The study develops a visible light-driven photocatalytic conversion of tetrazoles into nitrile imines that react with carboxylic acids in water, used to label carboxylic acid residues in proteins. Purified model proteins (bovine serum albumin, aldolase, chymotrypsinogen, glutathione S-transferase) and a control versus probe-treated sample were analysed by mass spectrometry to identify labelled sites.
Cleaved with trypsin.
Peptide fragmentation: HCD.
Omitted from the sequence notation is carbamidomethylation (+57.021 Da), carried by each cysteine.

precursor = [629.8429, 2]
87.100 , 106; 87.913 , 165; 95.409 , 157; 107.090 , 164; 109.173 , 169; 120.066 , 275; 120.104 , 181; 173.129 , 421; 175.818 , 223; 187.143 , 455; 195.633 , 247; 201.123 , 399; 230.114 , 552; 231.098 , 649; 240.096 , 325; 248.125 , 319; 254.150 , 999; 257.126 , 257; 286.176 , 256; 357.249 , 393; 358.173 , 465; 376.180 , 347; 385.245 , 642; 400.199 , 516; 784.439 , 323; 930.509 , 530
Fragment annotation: 120.066 y1 +T; 248.125 y2 +Q; 376.180 y3 +Q; 201.123 b2 +VT; 385.245 b4 +AL; 784.439 b7 +VNW; 230.114 y2-H2O; 231.098 y2-NH3; 358.173 y3-H2O; 254.150 b3-H2O; 173.129 a2; 357.249 a4; 257.126 internal-QQ; 286.176 internal-TAL; 400.199 internal-VNW
Candidate peptides:
- VTALVNWVQQT (very strong, 99%)
Elemental formula: C57H91N15O17 | Calculated monoisotopic mass: 1257.6717 Da | Precursor mass error: -0.4 ppm | Backbone bonds with an ion: 6 of 10 | Neutral mass: 1257.671 Da | Order not fixed by the main ion series: V1-T2, A3-L4, V5-W7